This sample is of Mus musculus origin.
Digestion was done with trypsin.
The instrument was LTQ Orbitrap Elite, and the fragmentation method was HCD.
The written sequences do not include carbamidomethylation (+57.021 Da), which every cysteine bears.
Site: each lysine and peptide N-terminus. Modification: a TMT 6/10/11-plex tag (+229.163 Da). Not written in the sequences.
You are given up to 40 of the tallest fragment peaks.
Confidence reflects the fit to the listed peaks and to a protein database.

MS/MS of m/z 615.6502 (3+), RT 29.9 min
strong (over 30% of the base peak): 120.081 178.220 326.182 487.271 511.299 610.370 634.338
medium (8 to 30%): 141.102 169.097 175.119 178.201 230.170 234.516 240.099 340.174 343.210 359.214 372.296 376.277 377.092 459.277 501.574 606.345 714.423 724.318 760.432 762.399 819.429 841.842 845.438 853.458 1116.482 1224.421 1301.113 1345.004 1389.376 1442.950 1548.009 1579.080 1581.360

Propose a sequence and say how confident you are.
EQFQTEQDVPAPAR [0.99]

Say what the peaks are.
| m/z | ion |
|---|---|
| 120.081 | imm F |
| 141.102 | internal-PA-CO |
| 169.097 | internal-PA |
| 175.119 | y1 |
| 230.170 | whole tag |
| 326.182 | y3-NH3 |
| 343.210 | y3 |
| 359.214 | b1 |
| 459.277 | a2 |
| 487.271 | b2 |
| 511.299 | y5 |
| 606.345 | a3 |
| 610.370 | y6 |
| 634.338 | b3 |
| 762.399 | b4 |
| 845.438 | b5-H2O |
| 853.458 | y8 |